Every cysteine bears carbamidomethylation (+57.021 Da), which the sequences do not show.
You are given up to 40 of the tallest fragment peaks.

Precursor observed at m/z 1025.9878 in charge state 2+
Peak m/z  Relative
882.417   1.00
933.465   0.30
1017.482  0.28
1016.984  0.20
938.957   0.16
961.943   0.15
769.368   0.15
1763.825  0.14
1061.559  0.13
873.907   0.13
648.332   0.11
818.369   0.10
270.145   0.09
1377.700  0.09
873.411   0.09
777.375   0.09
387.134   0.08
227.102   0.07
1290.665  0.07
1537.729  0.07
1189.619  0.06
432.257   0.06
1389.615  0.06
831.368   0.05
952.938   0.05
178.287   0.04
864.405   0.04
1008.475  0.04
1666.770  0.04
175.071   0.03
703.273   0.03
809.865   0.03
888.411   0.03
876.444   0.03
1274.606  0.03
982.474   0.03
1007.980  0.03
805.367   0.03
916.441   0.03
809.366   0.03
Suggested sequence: SSLPECSTQKGVESEREK
Chance of being right: 0.99
PTMs: only the fixed ones | Precursor error: -1.3 ppm | Backbone bonds with an ion: 16 of 17 | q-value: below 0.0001 | Protein match: Apoptotic chromatin condensation inducer in the nucleus (Acin1, Q9JIX8) | Position in protein: 508-525 | Protein's organism: Mus musculus | Precursor neutral mass: 2049.961 Da
Peak identities:
175.071	b2
227.102	PE internal
270.145	b3-H2O
387.134	PEC internal
432.257	y3
648.332	y5
703.273	PECSTQ internal
769.368	y13++
777.375	y6
873.411	y15-H2O++
873.907	y15-NH3++
876.444	y7
882.417	y15++
888.411	b16++
916.441	y8-NH3
933.465	y8
938.957	y16++
952.938	b17++
982.474	y17++
1016.984	parent-H2O++
1017.482	parent-NH3++
1061.559	y9
1189.619	y10
1274.606	b12
1290.665	y11
1377.700	y12
1537.729	y13
1666.770	y14
1763.825	y15

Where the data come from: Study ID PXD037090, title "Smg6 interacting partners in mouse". Species sampled: Mus musculus. Adult mouse testis lysate in nondenaturing buffer; IP with anti-SMG6, anti-SMG7 or rabbit IgG on Dynabeads Protein G; washed; nanoLC (C18, 30 min gradient) Orbitrap MS with HCD data-dependent acquisition. Experimental condition: material: chromatoid body from testis; genotype: control (Smg6 floxed, Ngn3-Cre negative); extract: DDX4 immunoprecipitation (chromatoid body isolation). Peptides were produced with trypsin as the protease. Instrument and fragmentation method: LTQ Orbitrap Elite, HCD.